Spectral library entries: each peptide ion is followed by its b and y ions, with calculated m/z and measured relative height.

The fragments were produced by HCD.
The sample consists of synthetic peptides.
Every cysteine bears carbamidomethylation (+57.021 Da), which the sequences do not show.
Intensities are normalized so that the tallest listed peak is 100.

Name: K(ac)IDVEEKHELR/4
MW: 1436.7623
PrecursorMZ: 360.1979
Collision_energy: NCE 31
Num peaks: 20
175.12 32 y1
277.66 52 y4++
284.20 30 b2
288.20 65 y2
341.18 3 b8+++
341.70 16 y5++
347.19 3 y8+++
399.22 76 b3
406.22 13 y6++
417.25 62 y3
470.75 18 y7++
498.29 5 b4
511.27 1 b8++
520.28 14 y8++
554.30 100 y4
577.79 23 y9++
634.34 1 y10++
682.40 17 y5
811.44 8 y6
940.48 6 y7

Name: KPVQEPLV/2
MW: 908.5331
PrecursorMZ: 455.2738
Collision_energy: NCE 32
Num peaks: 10
118.09 33 y1
226.15 14 b2
291.67 8 b5++
325.22 13 b3
328.22 7 y3
340.19 10 b6++
453.28 9 b4
582.32 100 b5
679.38 25 b6
792.46 37 b7

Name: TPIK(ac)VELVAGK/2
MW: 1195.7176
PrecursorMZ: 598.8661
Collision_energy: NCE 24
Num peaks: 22
147.11 6 y1
199.11 16 b2
204.13 19 y2
275.17 25 y3
312.19 15 b3
374.24 7 y4
443.27 3 y8++
482.30 24 b4
487.32 7 y5
499.82 57 y9++
548.34 100 y10++
581.37 14 b5
616.37 20 y6
710.41 6 b6
715.43 37 y7
823.49 8 b7
885.54 33 y8
922.56 10 b8
993.60 5 b9
998.62 18 y9
1050.62 2 b10
1095.68 1 y10

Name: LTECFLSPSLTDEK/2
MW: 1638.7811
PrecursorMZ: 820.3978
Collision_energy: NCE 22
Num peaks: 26
147.11 3 y1
215.14 9 b2
276.16 7 y2
344.18 5 b3
391.18 7 y3
492.23 14 y4
504.21 13 b4
605.31 4 y5
648.81 8 y11++
651.28 20 b5
692.35 3 y6
713.33 16 y12++
763.86 7 y13++
764.36 27 b6
789.40 88 y7
851.40 17 b7
876.43 100 y8
989.51 44 y9
1035.48 2 b9
1136.58 24 y10
1148.57 3 b10
1249.61 1 b11
1296.61 15 y11
1364.64 1 b12
1425.66 6 y12
1493.68 1 b13